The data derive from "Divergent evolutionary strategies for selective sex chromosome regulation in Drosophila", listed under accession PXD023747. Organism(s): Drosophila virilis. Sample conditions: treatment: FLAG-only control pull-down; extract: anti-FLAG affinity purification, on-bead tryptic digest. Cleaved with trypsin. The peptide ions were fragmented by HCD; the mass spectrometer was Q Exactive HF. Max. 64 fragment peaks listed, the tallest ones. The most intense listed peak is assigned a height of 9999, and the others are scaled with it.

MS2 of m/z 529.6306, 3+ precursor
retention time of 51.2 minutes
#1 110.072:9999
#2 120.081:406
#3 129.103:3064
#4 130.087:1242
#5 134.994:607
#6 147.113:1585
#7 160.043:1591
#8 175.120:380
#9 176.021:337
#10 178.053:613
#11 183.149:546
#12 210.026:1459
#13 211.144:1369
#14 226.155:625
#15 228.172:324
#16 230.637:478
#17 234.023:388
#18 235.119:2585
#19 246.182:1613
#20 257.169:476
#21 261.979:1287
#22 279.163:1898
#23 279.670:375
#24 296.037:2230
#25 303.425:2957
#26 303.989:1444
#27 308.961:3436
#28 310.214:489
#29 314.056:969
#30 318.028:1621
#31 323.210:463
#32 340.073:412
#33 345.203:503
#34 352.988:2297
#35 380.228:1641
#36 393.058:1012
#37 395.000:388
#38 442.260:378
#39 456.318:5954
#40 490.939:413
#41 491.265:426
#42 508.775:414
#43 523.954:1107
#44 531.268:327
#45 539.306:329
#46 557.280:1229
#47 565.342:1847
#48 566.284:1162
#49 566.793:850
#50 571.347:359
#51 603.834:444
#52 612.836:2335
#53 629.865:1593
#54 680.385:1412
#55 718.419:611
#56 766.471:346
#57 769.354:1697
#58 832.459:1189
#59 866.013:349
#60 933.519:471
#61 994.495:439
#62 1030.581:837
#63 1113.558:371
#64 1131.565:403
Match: HPKPPPTNFDPLVK (prob. 99%)
Modifications: none | Calculated monoisotopic mass: 1585.8617 Da | Mass error: +5.2 ppm | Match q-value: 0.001 | Protein match: Exosome complex exonuclease RRP44 (Dvir\GJ23805, B4LXN5) | Protein positions: 697-710 | Protein's organism: Drosophila virilis | Measured neutral mass: 1585.870 Da | Residues whose order the peaks leave open: H1-P2, P11-L12
Fragment ions:
#1 110.072:9999 "imm. H"
#2 120.081:406 "imm. F"
#3 129.103:3064 "y1-18"
#4 130.087:1242 "y1-17"
#5 134.994:607 "n/a"
#6 147.113:1585 "y1"
#7 160.043:1591 "n/a"
#8 175.120:380 "n/a"
#9 176.021:337 "n/a"
#10 178.053:613 "n/a"
#11 183.149:546 "int(PL-28)"
#12 210.026:1459 "n/a"
#13 211.144:1369 "int(PL)"
#14 226.155:625 "int(PK)"
#15 228.172:324 "y2-18"
#16 230.637:478 "b4^2+"
#17 234.023:388 "n/a"
#18 235.119:2585 "b2"
#19 246.182:1613 "y2"
#20 257.169:476 "n/a"
#21 261.979:1287 "n/a"
#22 279.163:1898 "b5^2+"
#23 279.670:375 "n/a"
#24 296.037:2230 "n/a"
#25 303.425:2957 "n/a"
#26 303.989:1444 "n/a"
#27 308.961:3436 "n/a"
#28 310.214:489 "int(PLV)"
#29 314.056:969 "n/a"
#30 318.028:1621 "n/a"
#31 323.210:463 "int(PKP)"
#32 340.073:412 "n/a"
#33 345.203:503 "b3-18"
#34 352.988:2297 "n/a"
#35 380.228:1641 "n/a"
#36 393.058:1012 "n/a"
#37 395.000:388 "n/a"
#38 442.260:378 "b4-18"
#39 456.318:5954 "y4"
#40 490.939:413 "n/a"
#41 491.265:426 "n/a"
#42 508.775:414 "b9^2+"
#43 523.954:1107 "precursor-17^3+"
#44 531.268:327 "n/a"
#45 539.306:329 "b5-18"
#46 557.280:1229 "b10-18^2+"
#47 565.342:1847 "n/a"
#48 566.284:1162 "b10^2+"
#49 566.793:850 "n/a"
#50 571.347:359 "y5"
#51 603.834:444 "y11-18^2+"
#52 612.836:2335 "y11^2+"
#53 629.865:1593 "n/a"
#54 680.385:1412 "n/a"
#55 718.419:611 "y6"
#56 766.471:346 "n/a"
#57 769.354:1697 "n/a"
#58 832.459:1189 "y7"
#59 866.013:349 "n/a"
#60 933.519:471 "y8"
#61 994.495:439 "n/a"
#62 1030.581:837 "n/a"
#63 1113.558:371 "b10-18"
#64 1131.565:403 "b10"